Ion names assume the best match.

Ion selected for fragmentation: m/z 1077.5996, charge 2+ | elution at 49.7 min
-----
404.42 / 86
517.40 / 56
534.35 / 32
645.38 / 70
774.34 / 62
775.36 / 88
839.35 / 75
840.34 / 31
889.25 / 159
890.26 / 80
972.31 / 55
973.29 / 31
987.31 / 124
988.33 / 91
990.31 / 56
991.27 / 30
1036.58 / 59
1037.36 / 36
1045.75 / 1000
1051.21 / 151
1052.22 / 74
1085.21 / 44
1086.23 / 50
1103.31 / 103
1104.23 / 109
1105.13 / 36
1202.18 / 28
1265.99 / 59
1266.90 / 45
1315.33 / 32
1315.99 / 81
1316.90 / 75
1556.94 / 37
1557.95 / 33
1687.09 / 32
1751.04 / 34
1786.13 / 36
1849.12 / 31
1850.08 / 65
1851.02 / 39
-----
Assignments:
y(4)	839.35
y(6)	1051.21
b(1)	404.42
b(3)	645.38
b(4)	774.34
b(5)	889.25
b(6)	990.31
b(7)	1103.31
b(11)	1556.94
b(6)-H2O	972.31
y(4) iso1	840.34
b(5) iso1	890.26
b(6) iso1	991.27
y(6) iso1	1052.22
b(11) iso1	1557.95
ID: [iTRAQ8plex]-VLQEDTLPDLQM[Oxidation]K[iTRAQ8plex] (confidence 0.99)
Mods: an iTRAQ 8-plex tag on the N-terminus, oxidation on M12 and an iTRAQ 8-plex tag on K13
Chemical formula: C80[13C]14H160N22[15N]2O30S
Calculated mass: 2153.1863 Da
Bond coverage: 8 of 12
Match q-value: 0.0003

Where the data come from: Sampled organism(s): Rattus rattus. Proteins were digested with trypsin. Acquisition details: instrument LTQ Orbitrap Velos, fragmentation CID. Fragment m/z values are accurate only to about 0.5.